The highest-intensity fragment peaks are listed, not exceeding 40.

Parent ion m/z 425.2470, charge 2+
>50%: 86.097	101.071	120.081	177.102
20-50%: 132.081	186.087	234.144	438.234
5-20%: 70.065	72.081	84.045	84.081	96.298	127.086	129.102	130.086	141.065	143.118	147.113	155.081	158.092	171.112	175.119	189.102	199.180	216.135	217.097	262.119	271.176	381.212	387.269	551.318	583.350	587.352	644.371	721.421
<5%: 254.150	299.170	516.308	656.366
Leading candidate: (cam)-AGLIGFSK
Certainty: 85%
Competing matches: n/a
Modified residues: carbamidomethylation on the N-terminus
Molecular formula: C39H64N10O11
Theoretical neutral mass: 848.4756 Da
Share of listed intensity explained: 66%
Backbone bonds with an ion: 7 of 7
Annotation: imm. K-NH3 (84.081) | imm. L/I (86.097) | a1 (101.071) | imm. F (120.081) | y1-H2O (129.102) | y1-NH3 (130.086) | internal GL-CO (143.118) | y1 (147.113) | a2 (158.092) | internal GL (171.112) | b2 (186.087) | y2-H2O (216.135) | y2 (234.144) | a3 (271.176) | b3 (299.170) | y3 (381.212) | y4 (438.234) | y5 (551.318) | y7 (721.421)

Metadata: Sample source (organism): Escherichia coli. Proteolytic enzyme: trypsin. Mass spectrometer: Q Exactive. Fragmentation method: HCD.